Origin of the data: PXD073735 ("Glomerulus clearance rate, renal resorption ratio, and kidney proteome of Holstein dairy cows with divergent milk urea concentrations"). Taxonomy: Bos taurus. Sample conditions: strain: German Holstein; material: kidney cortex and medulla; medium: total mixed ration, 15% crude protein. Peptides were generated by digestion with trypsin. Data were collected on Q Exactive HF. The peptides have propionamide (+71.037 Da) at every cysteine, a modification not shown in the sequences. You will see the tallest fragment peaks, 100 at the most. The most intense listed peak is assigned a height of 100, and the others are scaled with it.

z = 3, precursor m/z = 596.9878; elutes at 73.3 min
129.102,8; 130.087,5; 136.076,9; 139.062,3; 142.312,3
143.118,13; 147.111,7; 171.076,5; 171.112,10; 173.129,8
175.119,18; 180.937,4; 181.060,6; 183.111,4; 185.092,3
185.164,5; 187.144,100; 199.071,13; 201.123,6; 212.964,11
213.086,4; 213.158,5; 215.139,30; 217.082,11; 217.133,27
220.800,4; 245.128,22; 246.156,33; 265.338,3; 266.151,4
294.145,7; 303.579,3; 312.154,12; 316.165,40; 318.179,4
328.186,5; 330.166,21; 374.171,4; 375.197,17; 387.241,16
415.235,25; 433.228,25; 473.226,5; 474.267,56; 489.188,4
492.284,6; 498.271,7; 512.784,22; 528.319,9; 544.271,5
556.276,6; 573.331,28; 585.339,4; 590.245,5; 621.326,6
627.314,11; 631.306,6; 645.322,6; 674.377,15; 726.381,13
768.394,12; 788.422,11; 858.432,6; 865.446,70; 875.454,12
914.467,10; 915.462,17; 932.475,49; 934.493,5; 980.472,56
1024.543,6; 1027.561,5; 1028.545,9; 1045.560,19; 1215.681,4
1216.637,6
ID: ESIPFAVIGSNTVVEAR 99%
PTMs: none
Monoisotopic mass: 1787.9418 Da
Error: -0.1 ppm
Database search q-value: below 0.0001
Matched peaks: y1 (175.119), b2-H2O (199.071), b2 (217.082), y2 (246.156), b3-H2O (312.154), internal-PFA (316.165), internal-FAV (318.179), internal-VVE (328.186), b3 (330.166), y3 (375.197), internal-PFAV (415.235), y4 (474.267), internal-PFAVI (528.319), b5-H2O (556.276), y5 (573.331), internal-PFAVIG (585.339), b6-H2O (627.314), b6 (645.322), y6 (674.377), b7-H2O (726.381), y7 (788.422), y8-NH3 (858.432), y8 (875.454), y9-H2O (914.467), y9-NH3 (915.462), y9 (932.475), y10-H2O (1027.561), y10-NH3 (1028.545), y10 (1045.560), y12 (1215.681)
Likely interfering peptide: TLDPFETMLK (2+), giving y1 (147.111), b2 (215.139), y4 (492.284), y5 (621.326), y6 (768.394), y7 (865.446), y8 (980.472)